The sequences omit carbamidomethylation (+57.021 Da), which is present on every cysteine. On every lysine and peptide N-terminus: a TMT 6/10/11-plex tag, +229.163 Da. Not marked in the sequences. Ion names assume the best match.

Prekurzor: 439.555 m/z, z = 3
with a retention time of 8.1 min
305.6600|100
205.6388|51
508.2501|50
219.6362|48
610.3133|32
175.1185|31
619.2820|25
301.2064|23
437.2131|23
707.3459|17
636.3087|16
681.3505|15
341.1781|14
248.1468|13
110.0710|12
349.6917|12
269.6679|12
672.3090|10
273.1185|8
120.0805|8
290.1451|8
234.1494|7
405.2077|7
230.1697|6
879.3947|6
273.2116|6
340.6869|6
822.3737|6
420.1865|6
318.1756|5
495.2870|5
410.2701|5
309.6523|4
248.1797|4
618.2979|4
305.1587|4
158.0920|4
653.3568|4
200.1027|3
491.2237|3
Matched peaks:
y1 +R: 175.1185
y2 +D: 290.1451
y3 +F: 437.2131
y4 +A: 508.2501
y5 +Q: 636.3087
y6 +A: 707.3459
y7 +D: 822.3737
y8 +G: 879.3947
b1 +A: 301.2064
b2(2+) +H: 219.6362
b3 +G: 495.2870
b3(2+): 248.1468
b4 +D: 610.3133
b4(2+): 305.6600
b5 +A: 681.3505
b5(2+): 341.1781
b6(2+) +Q: 405.2077
y1-17: 158.0920
y2-17: 273.1185
y3-17: 420.1865
y4-17: 491.2237
y5-18: 618.2979
y5-17: 619.2820
y5-18(2+): 309.6523
a1: 273.2116
a2: 410.2701
a5: 653.3568
internal-AQ: 200.1027
immonium H: 110.0710
immonium F: 120.0805
whole tag: 230.1697
Suggested sequence: AHGDAQAFDR 99%
PTMs: only the fixed ones; Calculated monoisotopic mass: 1315.6472 Da; Cleavages seen: 9 of 9; Organism: Chaetomium thermophilum; Measured neutral mass: 1315.643 Da

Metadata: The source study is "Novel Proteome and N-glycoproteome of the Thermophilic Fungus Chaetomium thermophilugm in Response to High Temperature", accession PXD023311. This sample is of Thermochaetoides thermophila origin. Sample conditions: strain: CGMCC 3.17990; material: mycelium; medium: CCM medium; time: 3 days growth; temperature: 30, 50 and 55 °C mixed in one TMT set; fraction: 4. Digested with trypsin. How were the spectra acquired? On Q Exactive Plus, using HCD.